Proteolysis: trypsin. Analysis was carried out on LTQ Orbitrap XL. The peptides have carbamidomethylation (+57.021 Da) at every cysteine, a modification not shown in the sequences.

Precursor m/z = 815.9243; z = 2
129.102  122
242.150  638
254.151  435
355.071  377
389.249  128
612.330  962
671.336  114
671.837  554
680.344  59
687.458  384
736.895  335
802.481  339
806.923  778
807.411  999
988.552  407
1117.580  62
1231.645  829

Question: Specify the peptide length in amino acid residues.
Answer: A total of 15 residues.

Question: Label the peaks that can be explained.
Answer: y1-H2O+ = 129.102; internal-IQ = 242.150; b3-H2O+ = 254.151; y3+ = 389.249; y12-H2O++ = 671.336; y12-NH3++ = 671.837; y12++ = 680.344; y6+ = 687.458; y13++ = 736.895; y7+ = 802.481; p-H2O++ = 806.923; p-NH3++ = 807.411; y9+ = 988.552; y10+ = 1117.580; y11+ = 1231.645

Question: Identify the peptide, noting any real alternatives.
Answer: ASIQNEADN(deam)GLKNKK - 99%